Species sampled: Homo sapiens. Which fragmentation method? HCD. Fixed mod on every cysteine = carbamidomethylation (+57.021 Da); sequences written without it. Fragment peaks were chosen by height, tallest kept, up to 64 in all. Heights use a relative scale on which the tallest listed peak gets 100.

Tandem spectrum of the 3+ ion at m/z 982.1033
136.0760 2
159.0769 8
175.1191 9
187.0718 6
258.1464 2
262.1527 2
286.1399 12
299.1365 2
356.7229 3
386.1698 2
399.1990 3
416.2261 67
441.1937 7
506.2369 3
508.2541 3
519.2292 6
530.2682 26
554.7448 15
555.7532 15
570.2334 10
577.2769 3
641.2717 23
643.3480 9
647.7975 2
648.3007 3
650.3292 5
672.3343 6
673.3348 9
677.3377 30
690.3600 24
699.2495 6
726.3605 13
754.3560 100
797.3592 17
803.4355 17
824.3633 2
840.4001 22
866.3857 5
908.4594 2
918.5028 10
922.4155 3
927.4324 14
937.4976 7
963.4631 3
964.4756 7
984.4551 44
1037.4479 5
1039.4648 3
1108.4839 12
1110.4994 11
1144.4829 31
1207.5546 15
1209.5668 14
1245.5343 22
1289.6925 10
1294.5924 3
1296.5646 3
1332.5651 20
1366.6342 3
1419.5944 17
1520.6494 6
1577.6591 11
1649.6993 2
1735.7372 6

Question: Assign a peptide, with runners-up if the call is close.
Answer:
* DAVINHMSGNAVSAGTSSTCGSYFNPGSR | confident, 99%

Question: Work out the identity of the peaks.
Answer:
m/z 136.08: imm(Y)
m/z 159.08: a2
m/z 175.12: y1
m/z 187.07: b2
m/z 258.15: a3
m/z 262.15: y2
m/z 286.14: b3
m/z 399.20: y4-NH3
m/z 416.23: y4
m/z 530.27: y5
m/z 555.75: b11++
m/z 650.33: b6
m/z 677.34: y6
m/z 754.36: b16-H2O++
m/z 840.40: y7
m/z 927.43: y8
m/z 984.46: y9
m/z 1039.46: b10
m/z 1110.50: b11
m/z 1144.48: y10
m/z 1209.57: b12
m/z 1245.53: y11
m/z 1332.57: y12
m/z 1419.59: y13
m/z 1520.65: y14
m/z 1577.66: y15
m/z 1735.74: y17

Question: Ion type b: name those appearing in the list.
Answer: b2, b3, b6, b10, b11 and b12.

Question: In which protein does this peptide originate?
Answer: Alpha-amylase 2B (AMY2B, P19961), residues 111 to 139.

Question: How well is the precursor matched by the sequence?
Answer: Referenced to the computed m/z of 982.1031, the error is +0.2 ppm.